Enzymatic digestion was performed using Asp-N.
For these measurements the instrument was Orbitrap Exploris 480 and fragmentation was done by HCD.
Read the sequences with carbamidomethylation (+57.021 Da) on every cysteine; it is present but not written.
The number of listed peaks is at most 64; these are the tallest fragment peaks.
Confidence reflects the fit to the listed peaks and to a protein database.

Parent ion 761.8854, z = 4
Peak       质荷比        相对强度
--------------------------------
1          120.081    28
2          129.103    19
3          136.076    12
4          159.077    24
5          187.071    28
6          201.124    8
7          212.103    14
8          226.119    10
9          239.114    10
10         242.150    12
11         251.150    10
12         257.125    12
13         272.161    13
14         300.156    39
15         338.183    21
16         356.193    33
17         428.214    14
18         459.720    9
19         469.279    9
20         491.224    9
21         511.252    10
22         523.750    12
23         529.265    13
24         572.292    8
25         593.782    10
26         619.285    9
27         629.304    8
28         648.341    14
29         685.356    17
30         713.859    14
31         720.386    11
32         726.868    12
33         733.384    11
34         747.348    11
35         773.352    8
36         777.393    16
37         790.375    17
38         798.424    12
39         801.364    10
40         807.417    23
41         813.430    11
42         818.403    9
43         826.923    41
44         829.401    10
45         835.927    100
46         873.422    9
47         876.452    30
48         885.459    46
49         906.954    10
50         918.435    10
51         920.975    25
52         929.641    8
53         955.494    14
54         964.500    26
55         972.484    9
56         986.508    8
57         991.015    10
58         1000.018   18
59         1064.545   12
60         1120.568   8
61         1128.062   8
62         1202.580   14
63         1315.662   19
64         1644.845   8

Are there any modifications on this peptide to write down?
No, there is none to report.

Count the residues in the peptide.
29 residues in total.

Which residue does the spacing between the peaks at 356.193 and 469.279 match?
Here the gap is 113.086, a match for leucine or isoleucine (L/I) with its residue mass of 113.084.

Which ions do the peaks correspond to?
356.19 y3+ +HTV, 469.28 y4+ +L, 685.36 y6+ +SE, 720.39 y13++, 807.42 y15++ +SS, 835.93 y16++ +G, 885.46 y17++ +V, 920.98 y18++ +A, 964.50 y19++ +S, 1000.02 y20++ +A, 1128.06 y22++ +QQ, 187.07 b2+ +DA, 300.16 b3+ +I, 428.21 b4+ +Q, 529.27 b5+ +T, 790.38 b7+ +NF, 918.44 b8+ +Q, 201.12 y2-H2O+, 338.18 y3-H2O+, 826.92 y16-H2O++, 876.45 y17-H2O++, 955.49 y19-H2O++, 991.02 y20-H2O++, 511.25 b5-H2O+, 773.35 b7-NH3+, 159.08 a2+, 272.16 a3+, 239.11 internal-HT, 242.15 internal-IQ, 251.15 internal-LH, 257.13 internal-QQ, 491.22 internal-QTNF, 120.08 immonium F

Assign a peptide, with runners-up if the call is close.
DAIQTNFQQASAVGSSSRAQQALSELHTV
Confidence: 0.99